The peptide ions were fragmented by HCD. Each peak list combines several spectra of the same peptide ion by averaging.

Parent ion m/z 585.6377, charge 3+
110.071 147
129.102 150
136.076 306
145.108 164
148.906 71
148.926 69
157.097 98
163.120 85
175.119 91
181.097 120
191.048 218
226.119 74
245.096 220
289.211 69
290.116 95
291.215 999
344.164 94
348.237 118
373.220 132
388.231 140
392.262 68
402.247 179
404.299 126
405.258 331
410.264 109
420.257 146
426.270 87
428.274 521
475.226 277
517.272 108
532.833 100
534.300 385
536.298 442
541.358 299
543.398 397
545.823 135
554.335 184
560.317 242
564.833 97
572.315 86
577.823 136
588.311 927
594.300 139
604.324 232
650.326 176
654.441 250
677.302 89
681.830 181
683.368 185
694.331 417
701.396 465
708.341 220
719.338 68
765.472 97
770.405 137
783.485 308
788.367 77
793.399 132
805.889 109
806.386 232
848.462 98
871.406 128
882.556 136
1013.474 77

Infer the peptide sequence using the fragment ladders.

Converting the precursor at m/z 585.6377 (3+) to neutral mass gives 1753.891 Da.

For the y series, read from the C-terminus and start from water plus a proton (19.018):
y1 291.215: +272.197 = K(+144.10)
y2 420.257: +129.042 = E
y3 534.300: +114.043 = N
y ion 694.331: +160.031 = possibly C + G
y ion 793.399: +99.068 = V
Taking the last y ion from MH+ leaves 961.50 = a gap of unknown composition

Reading the b ions from the N-terminus, with a proton (1.007) as the start:
b ion 475.226: +474.219 = a gap of unknown composition
b ion 588.311: +113.085 = L/I
b ion 701.396: +113.085 = L/I
b ion 848.462: +147.066 = F

Across the two ladders, b 848.462 to the complement of y 793.399: 114.04 = N

Result: [474.219 Da]LLFNV[160.031 Da]NEK[+144.1021], incomplete where a mass is shown. Any L could be I.

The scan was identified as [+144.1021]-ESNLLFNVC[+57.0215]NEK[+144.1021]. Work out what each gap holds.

474.219 = [+144.1021]-ESN (calculated 474.220)
160.031 = C[+57.0215] (calculated 160.031)
Whole peptide: calculated 1753.891 Da, measured 1753.891.

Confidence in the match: 99%
Ions assigned: 145.108 = intact tag | 291.215 = y1 | 402.247 = y2-H2O | 420.257 = y2 | 475.226 = b3 | 517.272 = y3-NH3 | 534.300 = y3 | 560.317 = a4 | 588.311 = b4 | 677.302 = y4-NH3 | 694.331 = y4 | 701.396 = b5 | 793.399 = y5 | 848.462 = b6